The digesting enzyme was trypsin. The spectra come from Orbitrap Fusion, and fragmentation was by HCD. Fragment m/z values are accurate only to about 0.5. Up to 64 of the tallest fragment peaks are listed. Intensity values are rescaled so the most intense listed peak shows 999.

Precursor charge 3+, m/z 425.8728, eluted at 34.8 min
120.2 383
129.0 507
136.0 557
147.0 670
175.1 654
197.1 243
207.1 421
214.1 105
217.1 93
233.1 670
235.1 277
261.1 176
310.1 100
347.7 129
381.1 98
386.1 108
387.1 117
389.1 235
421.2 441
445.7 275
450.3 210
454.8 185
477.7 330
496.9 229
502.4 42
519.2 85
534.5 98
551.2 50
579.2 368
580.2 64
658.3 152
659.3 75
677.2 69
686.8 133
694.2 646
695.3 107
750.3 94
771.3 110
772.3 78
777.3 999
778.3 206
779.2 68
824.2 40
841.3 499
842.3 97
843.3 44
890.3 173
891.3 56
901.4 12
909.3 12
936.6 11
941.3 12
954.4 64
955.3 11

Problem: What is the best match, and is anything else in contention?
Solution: SSFIM[+15.9949]DEFKR (0.99)

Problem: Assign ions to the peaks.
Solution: 120.2 imm(F), 147.0 a2, 175.1 y1, 347.7 y5++, 421.2 y6++, 450.3 y3, 477.7 y7++, 579.2 y4, 580.2 y4 iso1, 677.2 y5-NH3, 694.2 y5, 695.3 y5 iso1, 824.2 y6-NH3, 841.3 y6, 842.3 y6 iso1, 954.4 y7

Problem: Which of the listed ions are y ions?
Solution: y1, y3, y4, y5, y6 and y7.

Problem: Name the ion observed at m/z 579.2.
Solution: mz=579.2; ion=y4; description=the last 4 residues (EFKR), charge 1+